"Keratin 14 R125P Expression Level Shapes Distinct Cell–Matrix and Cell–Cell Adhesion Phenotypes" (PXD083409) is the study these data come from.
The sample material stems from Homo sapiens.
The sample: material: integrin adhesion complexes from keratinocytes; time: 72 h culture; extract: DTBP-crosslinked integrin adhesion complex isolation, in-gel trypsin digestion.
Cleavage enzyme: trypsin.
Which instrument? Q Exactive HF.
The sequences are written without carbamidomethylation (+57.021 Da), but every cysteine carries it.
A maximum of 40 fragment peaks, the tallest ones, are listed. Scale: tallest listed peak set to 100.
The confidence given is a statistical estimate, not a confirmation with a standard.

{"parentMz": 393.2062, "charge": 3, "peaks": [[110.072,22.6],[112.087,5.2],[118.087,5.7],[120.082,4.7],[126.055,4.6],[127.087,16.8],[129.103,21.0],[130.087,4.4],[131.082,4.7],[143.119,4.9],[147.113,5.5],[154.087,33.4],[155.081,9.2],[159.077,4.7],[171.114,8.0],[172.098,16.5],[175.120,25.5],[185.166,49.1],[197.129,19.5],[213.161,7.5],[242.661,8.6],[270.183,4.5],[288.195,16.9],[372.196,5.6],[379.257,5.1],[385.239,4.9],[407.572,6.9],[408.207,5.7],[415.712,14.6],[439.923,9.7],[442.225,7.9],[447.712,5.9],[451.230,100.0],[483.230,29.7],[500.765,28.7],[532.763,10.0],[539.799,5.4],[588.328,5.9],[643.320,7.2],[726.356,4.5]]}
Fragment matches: imm R-NH3 112.087; y1 175.120; a2 185.166; b2 213.161; y7-CH4SO++ 415.712; y7++ 447.712; y8-CH4SO++ 451.230; y8++ 483.230; y9-CH4SO++ 500.765; y9++ 532.763; y5-NH3 643.320
Match: LVASM[Oxidation]EEARR
Match confidence: fairly high
Also possible: none
PTMs: oxidation on M5 | Formula: C47H84N16O17S | Protein match: Plectin (PLEC, Q15149) | Position in protein: 2685-2694 | Observed mass: 1176.597 Da | Order not shown by the fragments: S4-R9